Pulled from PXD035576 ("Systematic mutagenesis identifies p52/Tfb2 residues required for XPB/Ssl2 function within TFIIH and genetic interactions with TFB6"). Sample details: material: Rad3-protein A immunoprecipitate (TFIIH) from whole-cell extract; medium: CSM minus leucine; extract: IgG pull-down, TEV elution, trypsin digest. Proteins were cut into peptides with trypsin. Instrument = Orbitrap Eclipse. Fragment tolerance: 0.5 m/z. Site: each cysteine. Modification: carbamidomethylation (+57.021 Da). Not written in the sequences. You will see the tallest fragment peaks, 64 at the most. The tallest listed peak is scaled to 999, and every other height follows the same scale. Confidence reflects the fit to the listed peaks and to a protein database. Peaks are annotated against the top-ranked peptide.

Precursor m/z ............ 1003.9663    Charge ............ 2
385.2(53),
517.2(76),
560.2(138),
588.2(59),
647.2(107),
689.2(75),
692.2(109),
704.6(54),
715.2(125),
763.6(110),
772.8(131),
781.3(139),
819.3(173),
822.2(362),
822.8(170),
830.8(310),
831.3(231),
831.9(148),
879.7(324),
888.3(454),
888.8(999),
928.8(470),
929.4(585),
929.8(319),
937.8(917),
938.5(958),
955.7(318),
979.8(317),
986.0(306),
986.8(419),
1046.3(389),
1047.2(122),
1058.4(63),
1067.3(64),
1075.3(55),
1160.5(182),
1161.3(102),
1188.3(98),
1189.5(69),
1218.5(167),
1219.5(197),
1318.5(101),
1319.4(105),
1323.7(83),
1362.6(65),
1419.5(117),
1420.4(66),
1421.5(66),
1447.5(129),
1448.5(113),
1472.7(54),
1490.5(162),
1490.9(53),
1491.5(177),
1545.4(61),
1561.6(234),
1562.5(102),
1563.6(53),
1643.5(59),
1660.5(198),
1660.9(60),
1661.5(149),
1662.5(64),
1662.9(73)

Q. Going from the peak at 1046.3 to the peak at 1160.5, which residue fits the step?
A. The step is 114.2; asparagine (N) has residue mass 114.0 and matches it.

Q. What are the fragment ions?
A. 517.2: y5, 588.2: y6, 689.2: y7, 1188.3: y12, 1447.5: y15, 560.2: b6, 647.2: b7, 819.3: b9, 1046.3: b11, 1160.5: b12, 1318.5: b14, 1419.5: b15, 1490.5: b16, 1561.6: b17, 781.3: b17++, 1660.5: b18, 830.8: b18++, 888.8: b19++, 937.8: b20++, 1047.2: b11 isotope, 1161.3: b12 isotope, 1420.4: b15 isotope, 1448.5: y15 isotope, 1562.5: b17 isotope

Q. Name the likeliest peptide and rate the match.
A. SKSDAASGDNINGTTAAVDVN (prob. 99%)